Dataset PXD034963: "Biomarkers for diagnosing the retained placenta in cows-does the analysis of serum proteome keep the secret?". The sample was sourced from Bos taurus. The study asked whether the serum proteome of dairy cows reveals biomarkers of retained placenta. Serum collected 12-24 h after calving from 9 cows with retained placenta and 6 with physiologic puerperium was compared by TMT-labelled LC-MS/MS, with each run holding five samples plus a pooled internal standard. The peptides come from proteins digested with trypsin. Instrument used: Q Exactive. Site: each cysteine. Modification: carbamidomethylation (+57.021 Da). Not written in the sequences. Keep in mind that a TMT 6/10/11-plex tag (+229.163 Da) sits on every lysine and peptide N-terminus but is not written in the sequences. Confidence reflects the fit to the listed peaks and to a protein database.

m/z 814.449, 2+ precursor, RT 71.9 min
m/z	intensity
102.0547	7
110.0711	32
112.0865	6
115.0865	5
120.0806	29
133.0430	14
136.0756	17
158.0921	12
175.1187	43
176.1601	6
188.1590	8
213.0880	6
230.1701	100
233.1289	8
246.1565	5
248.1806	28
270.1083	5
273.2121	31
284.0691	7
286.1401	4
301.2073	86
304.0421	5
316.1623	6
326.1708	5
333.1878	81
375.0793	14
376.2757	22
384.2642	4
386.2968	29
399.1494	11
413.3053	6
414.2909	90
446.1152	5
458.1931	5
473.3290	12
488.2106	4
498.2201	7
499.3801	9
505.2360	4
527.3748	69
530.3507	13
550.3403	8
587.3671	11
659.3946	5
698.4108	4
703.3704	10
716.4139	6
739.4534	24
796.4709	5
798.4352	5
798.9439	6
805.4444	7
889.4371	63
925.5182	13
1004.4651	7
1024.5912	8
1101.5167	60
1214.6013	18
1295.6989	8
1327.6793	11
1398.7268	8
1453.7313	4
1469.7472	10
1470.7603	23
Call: AILPDGEVVGDSAR
Probability: 99%
Alternatives: -
Chemical formula: C67[13C]4H119N18[15N]O24; Monoisotopic mass: 1626.8780 Da; Share of listed intensity explained: 72%; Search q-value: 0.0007
Matched peaks: imm(E) at 102.05; imm(R-NH3) at 112.09; y1-NH3 at 158.09; y1 at 175.12; internal-PD at 213.09; intact tag at 230.17; y2 at 246.16; internal-PDG at 270.11; a1 at 273.21; internal-GEV at 286.14; b1 at 301.21; y3-NH3 at 316.16; internal-LPD at 326.17; y3 at 333.19; a2 at 386.30; internal-PDGE at 399.15; b2 at 414.29; y5-NH3 at 488.21; internal-PDGEV at 498.22; a3 at 499.38; y5 at 505.24; b3 at 527.37; y7 at 703.37; b5 at 739.45; b6 at 796.47; prec-H2O 2+ at 805.44; y9 at 889.44; b7 at 925.52; y10 at 1004.47; b8 at 1024.59; y11 at 1101.52; y12 at 1214.60; b11 at 1295.70; y13 at 1327.68